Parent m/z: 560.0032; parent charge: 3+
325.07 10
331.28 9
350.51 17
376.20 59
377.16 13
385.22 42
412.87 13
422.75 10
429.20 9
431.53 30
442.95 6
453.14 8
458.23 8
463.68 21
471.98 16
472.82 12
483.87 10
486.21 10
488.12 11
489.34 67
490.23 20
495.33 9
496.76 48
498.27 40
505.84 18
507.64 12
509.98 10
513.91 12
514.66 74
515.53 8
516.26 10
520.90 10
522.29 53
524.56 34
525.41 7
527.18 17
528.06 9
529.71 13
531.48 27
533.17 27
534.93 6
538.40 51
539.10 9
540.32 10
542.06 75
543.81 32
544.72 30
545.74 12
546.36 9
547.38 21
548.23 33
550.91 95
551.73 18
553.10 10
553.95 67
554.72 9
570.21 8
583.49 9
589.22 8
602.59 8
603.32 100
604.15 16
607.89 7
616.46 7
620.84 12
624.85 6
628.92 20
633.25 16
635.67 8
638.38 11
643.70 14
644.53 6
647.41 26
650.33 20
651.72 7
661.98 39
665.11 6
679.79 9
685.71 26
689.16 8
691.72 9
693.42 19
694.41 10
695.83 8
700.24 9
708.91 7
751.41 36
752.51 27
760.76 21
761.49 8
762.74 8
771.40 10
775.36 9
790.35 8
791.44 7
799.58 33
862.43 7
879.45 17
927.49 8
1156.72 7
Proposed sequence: (tmt)-FLIPVQTQHPIR
Certainty: confident, 99%
Modifications: a TMT 6/10/11-plex tag on the N-terminus
Error: -3.1 ppm
Bonds covered: 7 of 11
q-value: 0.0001
From protein: Glucose-6-phosphate isomerase (Gpi, Q6P6V0)
Organism: Rattus norvegicus
Precursor neutral mass: 1676.988 Da
Peptide ends: one end was not made by the enzyme
Fragment annotation: y6++ at 376.20, y3+ at 385.22, b7++ at 514.66, y4+ at 522.29, y9++ at 538.40, parent-H2O+++ at 553.95, b3+ at 603.32, b3+ iso1 at 604.15, b9++ at 647.41, y5+ at 650.33, b10++ at 695.83, y6+ at 751.41, b5+ at 799.58, y7-NH3+ at 862.43, y7+ at 879.45, b6+ at 927.49, b8+ at 1156.72

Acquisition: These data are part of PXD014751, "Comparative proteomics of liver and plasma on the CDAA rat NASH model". Taxon: Rattus norvegicus. Sample details: strain: Han Wistar (RjHan:WI); time: 12 weeks on diet; diet: CDAA and CSAA animals mixed in one TMT plex. The sample was digested using trypsin. Mass spectrometer: Orbitrap Fusion Lumos. Fragmentation method: CID. Fragment m/z values are accurate only to about 0.5.